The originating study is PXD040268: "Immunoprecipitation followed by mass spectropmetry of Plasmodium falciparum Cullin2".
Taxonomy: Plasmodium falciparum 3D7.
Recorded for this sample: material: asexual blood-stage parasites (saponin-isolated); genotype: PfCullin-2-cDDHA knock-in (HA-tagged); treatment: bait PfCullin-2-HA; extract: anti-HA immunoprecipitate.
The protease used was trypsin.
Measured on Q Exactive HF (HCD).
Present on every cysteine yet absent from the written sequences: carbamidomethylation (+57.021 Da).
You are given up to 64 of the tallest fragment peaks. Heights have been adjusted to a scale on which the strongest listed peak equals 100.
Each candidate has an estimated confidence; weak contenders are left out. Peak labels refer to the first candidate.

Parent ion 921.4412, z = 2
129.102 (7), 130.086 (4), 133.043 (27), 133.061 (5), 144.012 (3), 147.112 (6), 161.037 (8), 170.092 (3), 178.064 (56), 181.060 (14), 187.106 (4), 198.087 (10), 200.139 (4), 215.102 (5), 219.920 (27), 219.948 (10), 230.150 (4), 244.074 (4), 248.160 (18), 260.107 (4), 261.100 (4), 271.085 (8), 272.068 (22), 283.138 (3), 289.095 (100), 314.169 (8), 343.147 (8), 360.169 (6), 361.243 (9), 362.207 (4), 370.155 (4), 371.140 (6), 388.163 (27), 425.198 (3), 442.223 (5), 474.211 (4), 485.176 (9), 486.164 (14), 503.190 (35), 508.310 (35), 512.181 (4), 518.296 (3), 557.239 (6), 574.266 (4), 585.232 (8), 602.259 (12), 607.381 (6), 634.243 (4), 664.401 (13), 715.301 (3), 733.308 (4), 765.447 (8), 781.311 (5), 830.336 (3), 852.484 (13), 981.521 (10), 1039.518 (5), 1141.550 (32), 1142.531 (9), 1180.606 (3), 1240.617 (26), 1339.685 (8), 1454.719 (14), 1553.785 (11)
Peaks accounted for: [(147.112, "y1 +K"), (248.160, "y2 +T"), (361.243, "y3 +L"), (508.310, "y4 +F"), (607.381, "y5 +V"), (664.401, "y6 +G"), (765.447, "y7 +T"), (852.484, "y8 +S"), (981.521, "y9 +E"), (1141.550, "y10 +C"), (1240.617, "y11 +V"), (1339.685, "y12 +V"), (1454.719, "y13 +D"), (1553.785, "y14 +V"), (289.095, "b2 +CQ"), (388.163, "b3 +V"), (503.190, "b4 +D"), (602.259, "b5 +V"), (129.102, "y1-H2O"), (130.086, "y1-NH3"), (230.150, "y2-H2O"), (271.085, "b2-H2O"), (272.068, "b2-NH3"), (370.155, "b3-H2O"), (371.140, "b3-NH3"), (485.176, "b4-H2O"), (486.164, "b4-NH3"), (585.232, "b5-NH3"), (133.043, "a1"), (261.100, "a2"), (360.169, "a3"), (574.266, "a5"), (187.106, "internal VD-CO"), (215.102, "internal VD"), (260.107, "internal VC"), (314.169, "internal VDV"), (362.207, "internal FLT")]
Leading candidate: CQVDVVCESTGVFLTK (secure)
PTMs: only the fixed ones
Molecular formula: C78H128N20O27S2
Mass error: -1.1 ppm
Matched intensity: 71%
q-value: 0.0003
Protein: Glyceraldehyde-3-phosphate dehydrogenase (PF3D7_1462800, Q8IKK7)
Neutral mass: 1840.868 Da
Residues whose order the peaks leave open: C1-Q2